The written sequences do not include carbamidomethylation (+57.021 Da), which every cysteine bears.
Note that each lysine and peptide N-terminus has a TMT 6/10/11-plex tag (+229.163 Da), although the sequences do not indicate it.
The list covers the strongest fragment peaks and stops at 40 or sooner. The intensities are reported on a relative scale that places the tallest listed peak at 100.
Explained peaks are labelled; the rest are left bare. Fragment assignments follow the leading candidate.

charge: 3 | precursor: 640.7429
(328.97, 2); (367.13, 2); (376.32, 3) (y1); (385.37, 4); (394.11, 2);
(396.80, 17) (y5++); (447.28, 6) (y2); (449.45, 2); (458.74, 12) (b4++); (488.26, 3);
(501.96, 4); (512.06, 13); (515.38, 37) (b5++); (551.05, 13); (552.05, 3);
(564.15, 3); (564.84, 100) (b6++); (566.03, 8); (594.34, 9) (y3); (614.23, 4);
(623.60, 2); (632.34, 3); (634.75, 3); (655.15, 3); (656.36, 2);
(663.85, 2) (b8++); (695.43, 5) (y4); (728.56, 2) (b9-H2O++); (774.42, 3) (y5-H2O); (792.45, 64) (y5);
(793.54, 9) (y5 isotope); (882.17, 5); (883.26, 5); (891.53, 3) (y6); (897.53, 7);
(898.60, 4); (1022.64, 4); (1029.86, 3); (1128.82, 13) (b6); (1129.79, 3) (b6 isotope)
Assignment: KTVELVPTFAK
Conf.: confident
Other possibilities: none close
Modifications: only the fixed ones | Elemental formula: C82[13C]12H157N16[15N]3O22 | Monoisotopic mass: 1919.2064 Da | Backbone bonds with an ion: 7 of 10 | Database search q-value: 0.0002 | Protein: Hsp70-Hsp90 organizing protein 2 (PAPYR_10873, A0ABQ8U510) | Protein's organism: Paratrimastix pyriformis | Measured neutral mass: 1919.207 Da

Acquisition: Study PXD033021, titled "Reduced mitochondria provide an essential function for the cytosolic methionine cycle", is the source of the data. The biological material was derived from Paratrimastix pyriformis. The sample: material: cells; tmt channels: differential centrifugation subcellular fractions (LOPIT). Cleaved with trypsin. How were the spectra acquired? On Orbitrap Fusion, using CID. Fragment m/z values are accurate only to about 0.5.